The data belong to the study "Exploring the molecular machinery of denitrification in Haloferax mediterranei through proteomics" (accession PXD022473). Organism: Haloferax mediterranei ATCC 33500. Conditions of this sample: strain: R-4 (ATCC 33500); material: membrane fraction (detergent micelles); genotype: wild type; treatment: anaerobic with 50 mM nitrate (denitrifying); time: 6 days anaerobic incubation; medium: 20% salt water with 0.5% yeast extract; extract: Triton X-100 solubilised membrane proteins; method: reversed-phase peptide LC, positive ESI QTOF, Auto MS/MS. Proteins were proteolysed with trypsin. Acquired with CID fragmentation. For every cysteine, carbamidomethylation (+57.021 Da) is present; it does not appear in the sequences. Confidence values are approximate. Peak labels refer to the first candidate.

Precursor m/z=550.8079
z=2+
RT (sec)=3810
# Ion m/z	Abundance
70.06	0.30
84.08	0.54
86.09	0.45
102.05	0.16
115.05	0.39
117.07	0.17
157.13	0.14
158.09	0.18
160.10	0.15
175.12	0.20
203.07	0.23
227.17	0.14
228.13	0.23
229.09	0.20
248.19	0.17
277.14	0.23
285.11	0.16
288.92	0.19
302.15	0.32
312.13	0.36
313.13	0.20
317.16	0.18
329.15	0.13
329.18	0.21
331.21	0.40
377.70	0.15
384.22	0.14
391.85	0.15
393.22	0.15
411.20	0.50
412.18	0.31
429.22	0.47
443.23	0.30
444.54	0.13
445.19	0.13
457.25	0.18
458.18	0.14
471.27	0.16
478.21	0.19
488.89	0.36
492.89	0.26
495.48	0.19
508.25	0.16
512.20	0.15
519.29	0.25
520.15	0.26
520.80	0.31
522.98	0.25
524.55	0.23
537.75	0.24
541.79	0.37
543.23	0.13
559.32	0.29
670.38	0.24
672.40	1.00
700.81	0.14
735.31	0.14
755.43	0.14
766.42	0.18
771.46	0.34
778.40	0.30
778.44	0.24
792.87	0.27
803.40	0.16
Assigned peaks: 86.09 is imm(L/I), 115.05 is b1, 158.09 is y1-NH3, 175.12 is y1, 302.15 is a3, 312.13 is b3-H2O, 331.21 is y3, 411.20 is b4-H2O, 412.18 is b4-NH3, 429.22 is b4, 541.79 is precursor-H2O++, 559.32 is y5, 672.40 is y6, 771.46 is y7
Best hit: [+43.0058]-ANTVLIDGVR [90%]
PTMs: carbamylation on the N-terminus
Chemical formula: C46H81N15O16
Calculated mass: 1099.5986 Da
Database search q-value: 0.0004
From protein: Acetyl-CoA acetyltransferase (yqeF, I3RAB8)
Species: Haloferax mediterranei